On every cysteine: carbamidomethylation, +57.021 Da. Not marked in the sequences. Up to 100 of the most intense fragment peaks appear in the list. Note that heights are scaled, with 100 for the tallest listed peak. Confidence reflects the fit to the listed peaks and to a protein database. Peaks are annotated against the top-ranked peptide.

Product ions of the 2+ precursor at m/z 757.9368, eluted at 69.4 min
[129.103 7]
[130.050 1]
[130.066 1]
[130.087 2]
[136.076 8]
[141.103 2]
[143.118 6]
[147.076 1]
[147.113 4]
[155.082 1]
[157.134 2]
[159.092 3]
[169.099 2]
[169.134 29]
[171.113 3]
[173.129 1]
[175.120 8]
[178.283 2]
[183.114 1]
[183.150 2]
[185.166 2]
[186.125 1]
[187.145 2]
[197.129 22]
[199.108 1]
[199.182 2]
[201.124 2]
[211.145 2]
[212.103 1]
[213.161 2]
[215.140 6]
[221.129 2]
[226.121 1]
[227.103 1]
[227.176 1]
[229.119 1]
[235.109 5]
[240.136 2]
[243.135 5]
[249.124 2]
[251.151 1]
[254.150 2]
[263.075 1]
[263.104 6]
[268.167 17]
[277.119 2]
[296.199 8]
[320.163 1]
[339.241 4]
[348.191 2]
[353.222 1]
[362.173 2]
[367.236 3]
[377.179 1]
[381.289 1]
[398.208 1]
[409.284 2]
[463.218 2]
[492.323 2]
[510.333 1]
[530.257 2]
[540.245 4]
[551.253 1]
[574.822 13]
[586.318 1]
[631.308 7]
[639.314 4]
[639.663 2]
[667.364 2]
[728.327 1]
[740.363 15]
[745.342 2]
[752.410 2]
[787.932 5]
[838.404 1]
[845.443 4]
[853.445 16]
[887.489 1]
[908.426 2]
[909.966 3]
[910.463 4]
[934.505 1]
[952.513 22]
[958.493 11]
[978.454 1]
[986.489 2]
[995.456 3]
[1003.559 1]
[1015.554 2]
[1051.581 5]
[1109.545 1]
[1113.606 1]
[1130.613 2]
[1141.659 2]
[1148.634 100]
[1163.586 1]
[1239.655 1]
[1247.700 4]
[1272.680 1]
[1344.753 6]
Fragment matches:
immonium Y	136.076
a2	143.118
internal PV-CO	169.134
b2	171.113
internal TV-CO	173.129
y1	175.120
internal TV-H2O	183.114
internal LP-CO	183.150
internal VI-CO	185.166
internal IT-CO	187.145
internal PV	197.129
internal TV	201.124
internal LP	211.145
internal VI	213.161
internal IT	215.140
b3	268.167
internal VPV	296.199
a4	339.241
b4	367.236
y3	377.179
internal PVVI	409.284
internal PVPVV	492.323
internal PVVIT	510.333
y4	540.245
y10 2+	574.822
y5	639.314
y6	740.363
y7	853.445
y8-H2O	934.505
y8	952.513
y9	1051.581
y10-H2O	1130.613
y10	1148.634
y11	1247.700
y12	1344.753
Leading candidate: GLPVPVVITVYSDR
Reliability: very strong, 99%
PTMs: none
Elemental formula: C70H115N17O20
Bonds covered: 11 of 13
Measured neutral mass: 1513.859 Da

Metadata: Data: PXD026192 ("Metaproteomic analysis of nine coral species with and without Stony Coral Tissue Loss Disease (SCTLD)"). Recorded for this sample: organism: Diploria labyrinthiformis; material: coral nubbin (tissue with skeleton). Digestion of the proteins employed trypsin. Source instrument: Orbitrap Fusion Lumos.